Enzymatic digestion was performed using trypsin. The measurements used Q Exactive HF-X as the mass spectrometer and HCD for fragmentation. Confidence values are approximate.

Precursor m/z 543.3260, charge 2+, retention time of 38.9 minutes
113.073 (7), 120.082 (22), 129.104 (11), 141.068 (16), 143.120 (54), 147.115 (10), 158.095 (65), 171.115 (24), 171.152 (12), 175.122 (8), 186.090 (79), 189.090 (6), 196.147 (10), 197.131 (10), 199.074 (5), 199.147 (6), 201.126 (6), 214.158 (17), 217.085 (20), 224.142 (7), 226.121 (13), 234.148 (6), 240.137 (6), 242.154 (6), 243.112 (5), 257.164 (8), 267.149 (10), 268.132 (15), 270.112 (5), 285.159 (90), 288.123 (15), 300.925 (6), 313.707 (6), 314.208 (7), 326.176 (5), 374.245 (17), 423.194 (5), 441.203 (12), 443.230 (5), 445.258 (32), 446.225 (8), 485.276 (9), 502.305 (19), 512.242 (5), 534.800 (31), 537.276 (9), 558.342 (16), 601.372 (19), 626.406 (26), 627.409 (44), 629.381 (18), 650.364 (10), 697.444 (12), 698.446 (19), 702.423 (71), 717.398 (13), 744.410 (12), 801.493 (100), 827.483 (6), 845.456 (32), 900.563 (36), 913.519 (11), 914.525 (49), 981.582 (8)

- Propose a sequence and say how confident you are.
  #1 NAVVTVQNLK, probability 0.99

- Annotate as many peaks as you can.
  y(7) 801.493 | b(3) 285.159 | b(2) 186.090 | y(6) 702.423 | a(2) 158.095 | int(AV-CO) 143.120 | y(8) 900.563 | int(AV) 171.115 | y(5) 601.372 | y(4) 502.305 | y(3) 374.245 | b(3)-NH3 268.132 | int(VV-CO) 171.152 | y(1)-H2O 129.104 | b(3)-H2O 267.149 | y(1) 147.115 | b(5) 485.276 | a(3) 257.164 | int(VT) 201.126 | int(VV) 199.147 | int(QN) 243.112 | int(TVQN) 443.230
Looks chimeric with: QLTDAIGVNR, charge 2, m/z 543.81; its peaks: y(1) 175.122 | b(2) 242.154 | y(4) 445.258 | y(5) 558.342 | y(6) 629.381 | y(7) 744.410 | y(8) 845.456